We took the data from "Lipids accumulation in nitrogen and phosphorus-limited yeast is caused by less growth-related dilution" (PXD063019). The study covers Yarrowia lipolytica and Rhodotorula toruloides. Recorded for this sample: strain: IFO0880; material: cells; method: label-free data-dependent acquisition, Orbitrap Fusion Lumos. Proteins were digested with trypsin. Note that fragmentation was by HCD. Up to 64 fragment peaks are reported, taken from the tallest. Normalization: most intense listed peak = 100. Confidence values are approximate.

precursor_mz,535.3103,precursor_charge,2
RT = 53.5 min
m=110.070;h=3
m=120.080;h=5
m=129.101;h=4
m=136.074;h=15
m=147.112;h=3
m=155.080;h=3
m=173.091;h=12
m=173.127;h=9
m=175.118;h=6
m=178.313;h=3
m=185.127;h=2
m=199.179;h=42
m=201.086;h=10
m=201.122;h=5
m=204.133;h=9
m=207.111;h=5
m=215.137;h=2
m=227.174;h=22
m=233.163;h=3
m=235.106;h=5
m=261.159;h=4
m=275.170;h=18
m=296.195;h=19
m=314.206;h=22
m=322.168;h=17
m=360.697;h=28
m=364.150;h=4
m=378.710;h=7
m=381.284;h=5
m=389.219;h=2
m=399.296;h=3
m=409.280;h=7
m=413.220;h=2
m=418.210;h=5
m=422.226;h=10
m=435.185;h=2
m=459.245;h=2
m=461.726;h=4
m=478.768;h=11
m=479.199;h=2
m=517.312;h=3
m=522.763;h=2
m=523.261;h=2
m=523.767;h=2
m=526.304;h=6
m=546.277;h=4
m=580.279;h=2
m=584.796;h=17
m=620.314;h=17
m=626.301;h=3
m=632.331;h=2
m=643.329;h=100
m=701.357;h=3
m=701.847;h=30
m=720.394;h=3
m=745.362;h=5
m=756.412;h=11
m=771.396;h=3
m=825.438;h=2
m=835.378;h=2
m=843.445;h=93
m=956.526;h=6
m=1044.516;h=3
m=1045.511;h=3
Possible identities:
#1 LLSLPSHFR	confident, 99%
Mods: none
Elemental formula: C50H80N14O12
Error: -1.8 ppm
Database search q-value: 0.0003
Precursor neutral mass: 1068.606 Da
What each peak is:
mz,ion
643.33,y5
843.45,y7
199.18,a2
314.21,b3
227.17,b2
296.20,b3-H2O
322.17,y5 2+
756.41,y6
478.77,y8 2+
422.23,y7 2+
173.13,LS-CO internal
409.28,b4-H2O
378.71,y6 2+
526.30,prec-H2O 2+
956.53,y8
175.12,y1
120.08,immonium F
201.12,LS internal
546.28,y4
626.30,y5-NH3
110.07,immonium H
413.22,y7-H2O 2+
825.44,y7-H2O
459.25,y3